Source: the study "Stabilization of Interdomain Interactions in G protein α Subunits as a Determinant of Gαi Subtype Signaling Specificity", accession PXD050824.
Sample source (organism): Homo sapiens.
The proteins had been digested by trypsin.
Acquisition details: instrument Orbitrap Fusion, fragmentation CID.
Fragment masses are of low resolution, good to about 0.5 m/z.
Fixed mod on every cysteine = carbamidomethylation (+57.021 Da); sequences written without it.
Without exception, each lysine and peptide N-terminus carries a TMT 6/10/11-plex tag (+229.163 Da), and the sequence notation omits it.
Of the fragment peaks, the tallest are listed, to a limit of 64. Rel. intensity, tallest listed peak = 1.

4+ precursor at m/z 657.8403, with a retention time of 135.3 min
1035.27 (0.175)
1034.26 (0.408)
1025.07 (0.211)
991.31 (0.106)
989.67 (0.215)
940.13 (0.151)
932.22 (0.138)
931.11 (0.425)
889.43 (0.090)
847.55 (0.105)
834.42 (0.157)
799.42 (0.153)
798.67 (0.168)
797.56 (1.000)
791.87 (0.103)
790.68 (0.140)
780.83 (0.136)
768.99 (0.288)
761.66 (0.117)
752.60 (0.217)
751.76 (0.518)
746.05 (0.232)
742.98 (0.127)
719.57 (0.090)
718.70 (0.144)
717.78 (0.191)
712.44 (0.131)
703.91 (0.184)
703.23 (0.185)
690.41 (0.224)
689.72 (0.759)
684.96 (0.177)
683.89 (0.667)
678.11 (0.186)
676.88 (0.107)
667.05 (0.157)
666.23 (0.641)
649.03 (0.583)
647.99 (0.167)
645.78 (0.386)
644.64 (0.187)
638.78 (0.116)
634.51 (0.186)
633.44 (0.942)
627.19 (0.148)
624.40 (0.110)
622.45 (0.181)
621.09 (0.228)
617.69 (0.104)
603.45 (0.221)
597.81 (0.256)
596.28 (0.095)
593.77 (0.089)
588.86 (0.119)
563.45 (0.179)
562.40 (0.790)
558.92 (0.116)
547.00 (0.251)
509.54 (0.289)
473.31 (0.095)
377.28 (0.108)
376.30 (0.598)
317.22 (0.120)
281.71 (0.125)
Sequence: YDSAPATDGSGTALGW(+15.99)TVAWK (confidence 70%)
Measured neutral mass: 2627.332 Da
What each peak is: [(797.56, "b15++"), (633.44, "y3"), (562.40, "y2"), (689.72, "y10++"), (666.23, "b4"), (376.30, "y1"), (1034.26, "b19++"), (768.99, "b14++"), (597.81, "b10++"), (547.00, "y7++"), (634.51, "y3 isotope"), (563.45, "y2 isotope"), (667.05, "b4 isotope"), (834.42, "b6"), (712.44, "b13++"), (761.66, "y12++"), (377.28, "y1 isotope"), (676.88, "b12++"), (847.55, "y14++")]